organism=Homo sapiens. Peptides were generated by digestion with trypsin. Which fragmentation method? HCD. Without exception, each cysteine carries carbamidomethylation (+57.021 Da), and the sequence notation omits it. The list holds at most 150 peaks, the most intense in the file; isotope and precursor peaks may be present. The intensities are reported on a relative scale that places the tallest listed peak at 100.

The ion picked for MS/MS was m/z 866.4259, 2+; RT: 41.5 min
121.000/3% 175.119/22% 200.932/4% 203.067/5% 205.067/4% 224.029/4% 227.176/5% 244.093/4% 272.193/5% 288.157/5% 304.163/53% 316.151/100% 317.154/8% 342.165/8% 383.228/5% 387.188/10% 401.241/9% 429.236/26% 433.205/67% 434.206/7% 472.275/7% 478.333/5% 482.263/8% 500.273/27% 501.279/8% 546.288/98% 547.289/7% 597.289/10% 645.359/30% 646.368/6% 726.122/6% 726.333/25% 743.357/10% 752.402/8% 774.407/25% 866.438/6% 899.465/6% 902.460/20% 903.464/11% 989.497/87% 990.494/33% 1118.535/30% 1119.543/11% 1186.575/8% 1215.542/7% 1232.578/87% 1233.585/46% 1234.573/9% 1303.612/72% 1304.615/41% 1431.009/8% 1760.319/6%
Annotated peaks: y1 = 175.119, y2 = 304.163, y3 = 433.205, y4 = 546.288, y5 = 645.359, y6 = 774.407, y7 = 902.460, y8 = 989.497, y9 = 1118.535, y10 = 1232.578, y11 = 1303.612, b2 = 203.067, b3 = 316.151, b4 = 429.236, b5 = 500.273, b7 = 743.357, y10-NH3 = 1215.542, b5-H2O = 482.263, b6-NH3 = 597.289, b7-NH3 = 726.333, a3 = 288.157, a4 = 401.241, a5 = 472.275, LL internal = 227.176, NQ[+0.9840] internal = 244.093, b3 13C = 317.154, y3 13C = 434.206, b5 13C = 501.279, y4 13C = 547.289, y5 13C = 646.368, y7 13C = 903.464, y8 13C = 990.494, y9 13C = 1119.543, y10 13C = 1233.585, y11 13C = 1304.615
Interpretation: SDLLANQ[+0.9840]SQEVLEER (high)
Calculated monoisotopic mass: 1730.8323 Da
Precursor mass error: +2.9 ppm
Backbone bonds with an ion: 13 of 14